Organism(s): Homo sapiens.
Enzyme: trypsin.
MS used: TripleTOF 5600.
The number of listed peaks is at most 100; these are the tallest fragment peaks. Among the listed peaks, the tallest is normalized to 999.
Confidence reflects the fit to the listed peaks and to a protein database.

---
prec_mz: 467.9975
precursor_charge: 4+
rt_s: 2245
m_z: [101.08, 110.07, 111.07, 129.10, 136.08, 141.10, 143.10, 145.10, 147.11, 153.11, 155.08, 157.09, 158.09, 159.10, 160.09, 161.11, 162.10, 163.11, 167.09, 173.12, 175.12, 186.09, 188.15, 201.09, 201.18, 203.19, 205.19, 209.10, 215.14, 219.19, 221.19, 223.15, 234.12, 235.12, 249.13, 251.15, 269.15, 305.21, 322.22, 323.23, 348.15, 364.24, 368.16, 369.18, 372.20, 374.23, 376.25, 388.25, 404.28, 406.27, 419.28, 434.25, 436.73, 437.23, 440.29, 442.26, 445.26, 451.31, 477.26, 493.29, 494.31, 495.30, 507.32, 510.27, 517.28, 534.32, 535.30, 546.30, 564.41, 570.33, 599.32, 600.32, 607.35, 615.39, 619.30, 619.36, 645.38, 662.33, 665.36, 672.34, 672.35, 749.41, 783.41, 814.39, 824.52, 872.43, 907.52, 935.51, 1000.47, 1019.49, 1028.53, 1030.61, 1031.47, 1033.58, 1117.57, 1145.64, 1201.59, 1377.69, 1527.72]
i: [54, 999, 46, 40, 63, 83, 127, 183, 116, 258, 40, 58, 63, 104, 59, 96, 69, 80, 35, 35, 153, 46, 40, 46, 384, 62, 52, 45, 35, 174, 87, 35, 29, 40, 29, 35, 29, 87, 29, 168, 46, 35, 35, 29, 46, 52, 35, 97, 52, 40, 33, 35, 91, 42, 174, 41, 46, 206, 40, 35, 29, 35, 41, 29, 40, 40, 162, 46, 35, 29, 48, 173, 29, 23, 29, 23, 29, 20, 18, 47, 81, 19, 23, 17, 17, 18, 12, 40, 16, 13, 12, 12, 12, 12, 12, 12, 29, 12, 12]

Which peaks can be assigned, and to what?
* 110.07 = immonium H
* 305.21 = intact tag
* 372.20 = b4 2+
* 406.27 = b1
* 436.73 = b5 2+
* 451.31 = y1
* 510.27 = b6 2+
* 535.30 = b2
* 600.32 = y2
* 672.35 = b3
* 872.43 = b5

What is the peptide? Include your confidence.
(itraq8)-TEHAEFLHC(mmts)K(itraq8)
ID confidence: secure, 99%
Other candidates: none

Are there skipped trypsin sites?
Missed sites: 0.

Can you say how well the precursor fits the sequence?
The calculated m/z comes out at 467.9956, for an error of +4.0 ppm.

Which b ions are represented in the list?
b1, b2, b3, b4, b5 and b6.